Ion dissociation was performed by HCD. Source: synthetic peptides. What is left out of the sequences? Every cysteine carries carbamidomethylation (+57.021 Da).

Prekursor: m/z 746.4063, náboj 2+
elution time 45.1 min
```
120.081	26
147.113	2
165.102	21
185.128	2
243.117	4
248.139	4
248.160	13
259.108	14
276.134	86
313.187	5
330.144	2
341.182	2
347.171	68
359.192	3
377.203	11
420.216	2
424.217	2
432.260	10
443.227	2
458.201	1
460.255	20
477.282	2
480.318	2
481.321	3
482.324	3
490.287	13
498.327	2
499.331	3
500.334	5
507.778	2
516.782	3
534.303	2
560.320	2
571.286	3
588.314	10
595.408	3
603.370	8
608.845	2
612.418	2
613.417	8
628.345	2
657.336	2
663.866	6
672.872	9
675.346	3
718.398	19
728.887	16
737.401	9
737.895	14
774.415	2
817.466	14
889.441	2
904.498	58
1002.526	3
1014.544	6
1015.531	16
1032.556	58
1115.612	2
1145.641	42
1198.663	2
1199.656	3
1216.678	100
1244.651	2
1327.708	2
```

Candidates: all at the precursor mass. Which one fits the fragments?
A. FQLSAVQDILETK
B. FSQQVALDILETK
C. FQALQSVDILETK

Option: C; peptide: FQALQSVDILETK. Matched b and y ions by option: 15 for A, 12 for B and 24 for C.

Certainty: very high, 99%
Marked peaks:
imm. F 120.081
y1+ 147.113
internal AL 185.128
a2+ 248.139
y2+ 248.160
b2-NH3+ 259.108
b2+ 276.134
internal QAL 313.187
b3-NH3+ 330.144
b3+ 347.171
y3-H2O+ 359.192
y3+ 377.203
a4+ 432.260
b4-NH3+ 443.227
b4+ 460.255
y4+ 490.287
y9-H2O++ 507.778
y9++ 516.782
a5+ 560.320
b5-NH3+ 571.286
b5+ 588.314
y5+ 603.370
y11++ 608.845
b6-H2O+ 657.336
y12-H2O++ 663.866
y12++ 672.872
b6+ 675.346
y6+ 718.398
parent-H2O++ 737.401
parent-NH3++ 737.895
b7+ 774.415
y7+ 817.466
b8+ 889.441
y8+ 904.498
b9+ 1002.526
y9-H2O+ 1014.544
y9-NH3+ 1015.531
y9+ 1032.556
b10+ 1115.612
y10+ 1145.641
y11-H2O+ 1198.663
y11-NH3+ 1199.656
y11+ 1216.678
b11+ 1244.651